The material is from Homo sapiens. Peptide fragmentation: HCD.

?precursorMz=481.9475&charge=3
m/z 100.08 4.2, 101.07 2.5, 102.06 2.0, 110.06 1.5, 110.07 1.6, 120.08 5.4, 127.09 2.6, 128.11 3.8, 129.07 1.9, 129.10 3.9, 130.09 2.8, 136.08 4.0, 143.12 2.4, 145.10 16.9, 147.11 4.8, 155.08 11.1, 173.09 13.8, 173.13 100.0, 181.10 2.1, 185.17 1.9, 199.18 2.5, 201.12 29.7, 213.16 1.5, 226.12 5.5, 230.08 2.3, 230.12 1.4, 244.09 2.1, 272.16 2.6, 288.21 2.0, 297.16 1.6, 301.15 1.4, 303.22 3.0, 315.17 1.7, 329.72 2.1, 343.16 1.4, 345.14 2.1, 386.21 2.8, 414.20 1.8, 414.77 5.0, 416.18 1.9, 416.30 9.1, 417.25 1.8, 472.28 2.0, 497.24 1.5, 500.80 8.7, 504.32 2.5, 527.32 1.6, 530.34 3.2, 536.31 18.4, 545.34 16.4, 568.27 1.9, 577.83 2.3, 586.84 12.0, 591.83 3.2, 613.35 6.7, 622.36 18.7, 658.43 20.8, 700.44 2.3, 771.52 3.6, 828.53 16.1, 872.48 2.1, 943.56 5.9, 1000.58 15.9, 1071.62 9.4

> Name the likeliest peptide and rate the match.
#1 SLATAGDGLIELRK (confident)

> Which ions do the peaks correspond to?
- 101.07: internal AG-CO
- 102.06: E immonium
- 129.07: internal AG
- 129.10: y1-H2O
- 130.09: y1-NH3
- 145.10: internal AT-CO
- 147.11: y1
- 155.08: internal AT-H2O
- 173.09: internal AT
- 173.13: a2
- 201.12: b2
- 230.08: internal GDG
- 230.12: internal TAG
- 244.09: internal AGD
- 272.16: b3
- 301.15: internal ATAG
- 303.22: y2
- 329.72: y5++
- 343.16: internal GDGL
- 345.14: internal TAGD
- 414.77: y7++
- 416.30: y3
- 472.28: y8++
- 500.80: y9++
- 536.31: y10++
- 545.34: y4
- 577.83: y11-H2O++
- 586.84: y11++
- 613.35: y12-H2O++
- 622.36: y12++
- 658.43: y5
- 771.52: y6
- 828.53: y7
- 943.56: y8
- 1000.58: y9
- 1071.62: y10

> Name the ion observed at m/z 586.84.
That peak, m/z 586.84, is y11++: the last 11 residues (TAGDGLIELRK), charge 2+.